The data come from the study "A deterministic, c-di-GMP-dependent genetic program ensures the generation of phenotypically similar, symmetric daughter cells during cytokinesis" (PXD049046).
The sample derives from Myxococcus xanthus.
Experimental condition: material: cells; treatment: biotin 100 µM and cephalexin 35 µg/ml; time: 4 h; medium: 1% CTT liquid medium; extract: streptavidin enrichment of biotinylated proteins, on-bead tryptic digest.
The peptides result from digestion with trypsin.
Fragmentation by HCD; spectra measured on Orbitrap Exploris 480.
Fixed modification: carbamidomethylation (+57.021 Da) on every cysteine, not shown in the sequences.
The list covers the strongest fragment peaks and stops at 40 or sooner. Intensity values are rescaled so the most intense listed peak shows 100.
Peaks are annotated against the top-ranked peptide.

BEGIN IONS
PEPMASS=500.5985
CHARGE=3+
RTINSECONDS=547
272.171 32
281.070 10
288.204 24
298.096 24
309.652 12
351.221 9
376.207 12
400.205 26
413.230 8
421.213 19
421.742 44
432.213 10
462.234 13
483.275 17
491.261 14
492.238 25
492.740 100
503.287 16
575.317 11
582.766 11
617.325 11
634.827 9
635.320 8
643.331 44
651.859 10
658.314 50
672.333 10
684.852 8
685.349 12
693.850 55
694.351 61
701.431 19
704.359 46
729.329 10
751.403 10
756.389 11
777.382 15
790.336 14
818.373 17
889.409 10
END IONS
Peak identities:
- 413.230: y8-NH3 2+
- 421.742: y8 2+
- 503.287: y5
- 634.827: y12-NH3 2+
- 643.331: y12 2+
- 658.314: b6
- 684.852: y13-H2O 2+
- 685.349: y13-NH3 2+
- 693.850: y13 2+
- 694.351: y13 2+ isotope
Potential peptides:
- LTGDRDPNKGEGLK | strong
Molecular formula: C62H106N20O23
Error: -0.2 ppm
Matched intensity: 36%
Cleavages seen: 4 of 13
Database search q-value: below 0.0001
Neutral mass: 1498.774 Da